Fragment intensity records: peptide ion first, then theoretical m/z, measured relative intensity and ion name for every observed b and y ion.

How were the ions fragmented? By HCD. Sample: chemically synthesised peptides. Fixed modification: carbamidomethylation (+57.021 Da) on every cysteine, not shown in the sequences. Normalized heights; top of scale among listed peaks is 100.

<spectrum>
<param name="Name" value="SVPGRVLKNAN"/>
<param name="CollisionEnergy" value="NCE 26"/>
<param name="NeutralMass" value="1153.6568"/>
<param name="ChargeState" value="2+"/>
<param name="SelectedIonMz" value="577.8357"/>
<peak_mz>133.061 187.108 204.098 318.141 419.269 446.236 484.785 511.809 534.320 709.436 837.531 871.511 968.564</peak_mz>
<rel>3 11 2 4 3 3 100 5 2 3 8 2 34</rel>
<annotation>"y1" "b2" "y2" "y3" "b8^2" "y4" "y9^2" "b10^2" "y10^2" "b7" "b8" "y8" "y9"</annotation>
</spectrum>

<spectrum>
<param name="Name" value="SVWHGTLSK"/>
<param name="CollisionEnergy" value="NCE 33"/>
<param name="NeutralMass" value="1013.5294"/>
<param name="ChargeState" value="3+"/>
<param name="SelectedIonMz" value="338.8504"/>
<peak_mz>147.113 187.108 234.145 321.682 347.229 391.203 414.722 448.277 505.298 642.357</peak_mz>
<rel>100 12 68 51 23 12 9 14 53 44</rel>
<annotation>"y1" "b2" "y2" "y6^2" "y3" "b7^2" "y7^2" "y4" "y5" "y6"</annotation>
</spectrum>

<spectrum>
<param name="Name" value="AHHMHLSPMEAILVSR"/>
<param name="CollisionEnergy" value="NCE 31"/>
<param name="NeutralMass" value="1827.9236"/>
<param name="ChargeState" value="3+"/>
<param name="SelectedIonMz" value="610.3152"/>
<peak_mz>175.119 209.103 262.151 307.634 346.162 361.219 364.176 407.693 456.219 474.303 477.203 508.284 521.739 586.260 587.388 614.262 621.779 658.425 678.321 727.346 787.467 810.921 814.378 918.508 1015.560 1102.593 1215.677</peak_mz>
<rel>43 54 11 9 12 44 22 41 30 92 10 52 7 47 64 35 37 81 8 25 100 8 37 56 90 29 11</rel>
<annotation>"y1" "b2" "y2" "b5^2" "b3" "y3" "b6^2" "b7^2" "b8^2" "y4" "b4" "y9^2" "b9^2" "b10^2" "y5" "b5" "b11^2" "y6" "b12^2" "b6" "y7" "y14^2" "b7" "y8" "y9" "y10" "y11"</annotation>
</spectrum>

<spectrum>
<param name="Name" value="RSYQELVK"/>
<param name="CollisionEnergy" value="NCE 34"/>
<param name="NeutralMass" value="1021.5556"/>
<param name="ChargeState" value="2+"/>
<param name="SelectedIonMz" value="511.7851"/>
<peak_mz>147.113 244.140 246.181 268.135 332.656 359.265 389.198 407.204 488.308 535.262 664.305 777.389 866.462 876.457</peak_mz>
<rel>57 1 31 9 20 9 4 6 1 19 100 77 3 42</rel>
<annotation>"y1" "b2" "y2" "b4^2" "b5^2" "y3" "b6^2" "b3" "y4" "b4" "b5" "b6" "y7" "b7"</annotation>
</spectrum>

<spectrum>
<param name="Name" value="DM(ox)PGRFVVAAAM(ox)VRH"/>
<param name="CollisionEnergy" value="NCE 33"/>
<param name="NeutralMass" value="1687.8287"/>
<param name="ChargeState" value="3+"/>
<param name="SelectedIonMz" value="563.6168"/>
<peak_mz>156.077 206.127 263.070 279.644 287.126 312.178 315.163 350.682 360.660 386.200 410.195 411.246 435.734 459.729 495.247 530.766 558.282 573.245 629.319 636.853 665.364 700.356 713.890 720.313 767.387 771.393 819.382 870.461 918.450 989.487 1060.524</peak_mz>
<rel>17 1 29 3 2 6 10 11 6 9 13 8 3 10 7 2 12 3 22 3 4 24 100 7 3 30 20 8 9 5 2</rel>
<annotation>"y1" "y3^2" "b2" "y4^2" "b5^2" "y2" "y5^2" "y6^2" "b6^2" "y7^2" "b7^2" "y3" "y8^2" "b8^2" "b9^2" "b10^2" "y4" "b5" "y5" "y11^2" "y12^2" "y6" "y13^2" "b6" "b14^2" "y7" "b7" "y8" "b8" "b9" "b10"</annotation>
</spectrum>

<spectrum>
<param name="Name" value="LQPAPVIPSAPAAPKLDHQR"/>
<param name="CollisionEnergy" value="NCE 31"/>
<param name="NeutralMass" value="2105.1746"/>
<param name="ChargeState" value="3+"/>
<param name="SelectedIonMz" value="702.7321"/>
<peak_mz>175.119 242.150 303.178 410.240 440.236 447.251 555.263 566.815 602.333 645.849 694.376 750.918 800.452 848.978 893.495 933.023 964.532 1132.622 1203.659 1290.691 1387.744</peak_mz>
<rel>5 47 2 3 18 6 5 14 3 3 100 22 3 19 13 6 2 17 2 2 40</rel>
<annotation>"y1" "b2" "y2" "b4" "y3" "y7^2" "y4" "y10^2" "y11^2" "y12^2" "y13^2" "y14^2" "y15^2" "y16^2" "y7" "y18^2" "y8" "y10" "y11" "y12" "y13"</annotation>
</spectrum>

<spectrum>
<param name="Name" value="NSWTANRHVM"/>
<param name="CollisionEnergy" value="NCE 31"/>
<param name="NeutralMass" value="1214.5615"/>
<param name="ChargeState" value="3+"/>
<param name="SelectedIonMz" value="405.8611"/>
<peak_mz>150.058 202.082 249.127 328.668 364.187 386.186 414.711 507.751 542.287 656.330 727.367 828.414</peak_mz>
<rel>37 13 21 3 21 7 100 7 4 30 38 60</rel>
<annotation>"y1" "b2" "y2" "y5^2" "y6^2" "y3" "y7^2" "y8^2" "y4" "y5" "y6" "y7"</annotation>
</spectrum>

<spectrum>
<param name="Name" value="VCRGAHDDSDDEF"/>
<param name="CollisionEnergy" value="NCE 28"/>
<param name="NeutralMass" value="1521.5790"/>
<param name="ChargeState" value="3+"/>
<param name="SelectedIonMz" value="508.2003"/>
<peak_mz>166.086 260.106 295.129 341.166 398.680 416.207 456.193 473.229 499.709 544.266 557.223 614.736 679.257 681.325 796.352 911.379 998.411 1113.438 1228.465</peak_mz>
<rel>56 1 1 3 7 2 14 1 9 6 25 100 41 9 3 2 1 1 1</rel>
<annotation>"y1" "b2" "y2" "b6^2" "b7^2" "b3" "b8^2" "b4" "b9^2" "b5" "b10^2" "b11^2" "b12^2" "b6" "b7" "b8" "b9" "b10" "b11"</annotation>
</spectrum>

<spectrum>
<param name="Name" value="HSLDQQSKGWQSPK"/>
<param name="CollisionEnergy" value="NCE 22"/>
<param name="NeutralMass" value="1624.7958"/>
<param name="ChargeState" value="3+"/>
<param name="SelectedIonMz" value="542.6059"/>
<peak_mz>147.113 225.098 244.166 291.138 331.198 355.167 398.683 415.730 453.209 459.246 459.256 462.730 491.241 523.275 581.268 584.281 587.304 644.818 645.336 648.310 691.826 701.360 702.357 709.326 744.876 796.358 830.452 917.484</peak_mz>
<rel>6 32 17 4 7 4 5 6 45 9 9 4 6 33 8 5 81 9 9 4 17 51 43 11 100 10 5 7</rel>
<annotation>"y1" "b2" "y2" "b5^2" "y3" "b6^2" "b7^2" "y7^2" "b4" "y8^2" "y4" "b8^2" "b9^2" "y9^2" "b5" "b10^2" "y10^2" "y11^2" "y5" "b11^2" "b12^2" "y12^2" "y6" "b6" "y13^2" "b7" "y7" "y8"</annotation>
</spectrum>

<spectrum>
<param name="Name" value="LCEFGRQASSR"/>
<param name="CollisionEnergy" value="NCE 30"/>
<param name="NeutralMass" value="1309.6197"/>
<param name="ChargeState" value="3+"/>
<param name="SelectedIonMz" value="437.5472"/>
<peak_mz>175.119 262.151 274.122 349.183 352.694 381.204 403.165 420.220 454.738 519.260 548.279 599.275</peak_mz>
<rel>5 1 5 2 1 6 1 3 27 65 3 100</rel>
<annotation>"y1" "y2" "b2" "y3" "y6^2" "y7^2" "b3" "y4" "y8^2" "y9^2" "y5" "y10^2"</annotation>
</spectrum>

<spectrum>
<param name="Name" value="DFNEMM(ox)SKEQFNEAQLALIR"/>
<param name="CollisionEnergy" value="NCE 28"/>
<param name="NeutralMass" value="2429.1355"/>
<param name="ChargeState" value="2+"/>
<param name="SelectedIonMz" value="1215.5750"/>
<peak_mz>175.119 263.103 288.203 377.146 401.287 472.324 506.188 585.408 637.229 713.467 780.431 784.264 784.504 823.947 871.296 897.464 913.547 962.985 999.391 1027.589 1084.527 1128.434 1158.062 1256.492 1302.716 1431.759</peak_mz>
<rel>82 7 36 22 57 68 63 43 37 36 23 31 70 15 17 44 34 84 16 84 57 28 100 21 76 68</rel>
<annotation>"y1" "b2" "y2" "b3" "y3" "y4" "b4" "y5" "b5" "y6" "y13^2" "b6" "y7" "y14^2" "b7" "y15^2" "y8" "y16^2" "b8" "y9" "y18^2" "b9" "y19^2" "b10" "y11" "y12"</annotation>
</spectrum>

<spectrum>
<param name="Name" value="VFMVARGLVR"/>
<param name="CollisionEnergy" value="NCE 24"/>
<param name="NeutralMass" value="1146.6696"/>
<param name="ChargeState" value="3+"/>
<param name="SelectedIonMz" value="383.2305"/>
<peak_mz>175.119 247.144 336.219 385.753 444.293 451.274 524.808 874.497</peak_mz>
<rel>8 6 3 13 2 100 86 1</rel>
<annotation>"y1" "b2" "y6^2" "y7^2" "y4" "y8^2" "y9^2" "b8"</annotation>
</spectrum>